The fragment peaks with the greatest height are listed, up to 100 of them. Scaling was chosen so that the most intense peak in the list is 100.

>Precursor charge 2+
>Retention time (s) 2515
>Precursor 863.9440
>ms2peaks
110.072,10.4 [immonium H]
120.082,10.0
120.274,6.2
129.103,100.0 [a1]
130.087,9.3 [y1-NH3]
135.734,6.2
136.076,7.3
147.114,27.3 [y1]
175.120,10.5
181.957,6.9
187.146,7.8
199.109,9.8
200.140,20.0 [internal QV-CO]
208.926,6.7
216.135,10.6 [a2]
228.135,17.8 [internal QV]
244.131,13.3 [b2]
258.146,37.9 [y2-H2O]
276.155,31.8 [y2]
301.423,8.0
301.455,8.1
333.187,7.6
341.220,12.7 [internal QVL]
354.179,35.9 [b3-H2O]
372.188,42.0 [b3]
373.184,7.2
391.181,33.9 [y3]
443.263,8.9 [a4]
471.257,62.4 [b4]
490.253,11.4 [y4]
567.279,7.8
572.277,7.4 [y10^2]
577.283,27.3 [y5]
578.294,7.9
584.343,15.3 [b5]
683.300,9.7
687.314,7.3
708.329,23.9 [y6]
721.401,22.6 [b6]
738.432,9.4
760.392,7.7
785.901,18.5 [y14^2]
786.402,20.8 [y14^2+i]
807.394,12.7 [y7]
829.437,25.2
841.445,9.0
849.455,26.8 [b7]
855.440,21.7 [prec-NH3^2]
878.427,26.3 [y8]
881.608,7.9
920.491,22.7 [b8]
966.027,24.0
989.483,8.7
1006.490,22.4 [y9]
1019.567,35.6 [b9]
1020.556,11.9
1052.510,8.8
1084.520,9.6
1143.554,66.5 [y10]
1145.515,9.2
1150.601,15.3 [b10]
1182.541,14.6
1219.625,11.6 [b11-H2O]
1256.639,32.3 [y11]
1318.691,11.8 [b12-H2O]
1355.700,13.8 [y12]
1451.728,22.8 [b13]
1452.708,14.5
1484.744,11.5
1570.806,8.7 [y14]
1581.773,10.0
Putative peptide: (+57.02)-VSQVLHQAVMSVDEK
How sure: 0.90
PTMs: carbamidomethylation on the N-terminus
Elemental formula: C73H123N21O25S
Theoretical neutral mass: 1725.8720 Da
Cleavages seen: 14 of 14
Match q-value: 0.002
Protein match: Alpha-1-antitrypsin precursor (serpina1, Q5SPJ4)
Residues: 365-379
Taxon: Danio rerio

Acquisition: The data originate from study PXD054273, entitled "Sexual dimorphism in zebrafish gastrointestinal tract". The sample material stems from Danio rerio. Proteins were digested with trypsin. Fragmentation by HCD; spectra measured on Q Exactive HF.